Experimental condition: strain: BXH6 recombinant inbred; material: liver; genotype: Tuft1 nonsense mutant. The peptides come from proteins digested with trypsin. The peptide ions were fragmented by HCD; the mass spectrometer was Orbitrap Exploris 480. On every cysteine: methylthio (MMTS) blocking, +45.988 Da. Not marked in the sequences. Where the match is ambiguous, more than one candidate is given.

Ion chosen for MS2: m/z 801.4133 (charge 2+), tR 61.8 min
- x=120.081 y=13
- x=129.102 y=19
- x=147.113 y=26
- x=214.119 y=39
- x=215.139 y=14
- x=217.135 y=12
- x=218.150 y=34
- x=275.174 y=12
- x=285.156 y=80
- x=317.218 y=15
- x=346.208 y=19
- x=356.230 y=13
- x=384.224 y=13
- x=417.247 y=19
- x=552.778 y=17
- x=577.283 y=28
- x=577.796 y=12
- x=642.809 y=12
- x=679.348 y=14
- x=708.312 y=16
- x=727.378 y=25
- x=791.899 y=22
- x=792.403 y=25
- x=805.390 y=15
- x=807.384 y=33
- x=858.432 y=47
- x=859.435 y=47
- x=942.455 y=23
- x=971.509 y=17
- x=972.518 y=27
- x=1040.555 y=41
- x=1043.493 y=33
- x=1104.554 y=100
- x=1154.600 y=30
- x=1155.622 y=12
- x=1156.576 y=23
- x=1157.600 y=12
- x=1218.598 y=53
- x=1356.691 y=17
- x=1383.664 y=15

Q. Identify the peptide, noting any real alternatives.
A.
#1 VNAVNPTVVMTPM[Oxidation]GR, probability 85%
#2 VNAVNPTVVM[Oxidation]TPMGR, probability 15%
These differ only in where the modification sits.

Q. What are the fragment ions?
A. 214.119: b2 | 285.156: b3 | 356.230: a4 | 384.224: b4 | 552.778: y10 2+ | 708.312: y6 | 792.403: parent-H2O 2+ | 807.384: y7 | 1040.555: y10-CH4SO | 1104.554: y10 | 1154.600: y11-CH4SO | 1218.598: y11

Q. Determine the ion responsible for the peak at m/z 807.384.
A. The signal at m/z 807.384 is annotated y7: the last 7 residues (VMTPMGR), charge 1+.

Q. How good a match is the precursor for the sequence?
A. theoretical_mz=801.4105; error=+3.4 ppm.